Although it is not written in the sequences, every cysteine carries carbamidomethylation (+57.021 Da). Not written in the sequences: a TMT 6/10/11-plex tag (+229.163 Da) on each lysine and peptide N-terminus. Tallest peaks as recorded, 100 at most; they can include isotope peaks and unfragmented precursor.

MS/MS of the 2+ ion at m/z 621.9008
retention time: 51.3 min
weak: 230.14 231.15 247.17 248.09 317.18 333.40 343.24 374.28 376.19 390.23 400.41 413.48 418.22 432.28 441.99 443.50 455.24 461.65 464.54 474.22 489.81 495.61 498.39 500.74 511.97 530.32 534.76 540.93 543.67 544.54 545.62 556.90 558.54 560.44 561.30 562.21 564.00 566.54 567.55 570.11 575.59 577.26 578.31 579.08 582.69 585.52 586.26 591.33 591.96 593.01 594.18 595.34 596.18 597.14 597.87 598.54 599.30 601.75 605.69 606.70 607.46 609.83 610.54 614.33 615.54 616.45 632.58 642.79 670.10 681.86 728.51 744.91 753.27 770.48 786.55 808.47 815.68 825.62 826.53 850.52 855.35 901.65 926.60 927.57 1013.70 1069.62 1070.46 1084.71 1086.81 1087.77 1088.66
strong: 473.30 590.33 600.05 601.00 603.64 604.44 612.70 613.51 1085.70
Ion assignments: y1 +K at 376.19, y2 +P at 473.30, y4 +VR at 728.51, y5 +P at 825.62, y6 +T at 926.60, b1 +S at 317.18, b2 +T at 418.22, b5 +PVR at 770.48, b6-NH3 at 850.52, a2 at 390.23, p-H2O^2 at 612.70, y2 isotope at 474.22, y5 isotope at 826.53, y6 isotope at 927.57
Top hit: STPVRPK (very likely)
Calculated mass: 1241.7862 Da | Share of listed intensity explained: 14% | Bond coverage: 5 of 6 | From protein: Inactive tyrosine-protein kinase PEAK1 (PEAK1, Q9H792) | Position in protein: 812-818 | Protein's organism: Homo sapiens

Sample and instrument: The sample comes from Homo sapiens. Cleaved with trypsin. Which instrument and fragmentation? Orbitrap Fusion and CID. Fragment masses are of low resolution, good to about 0.5 m/z.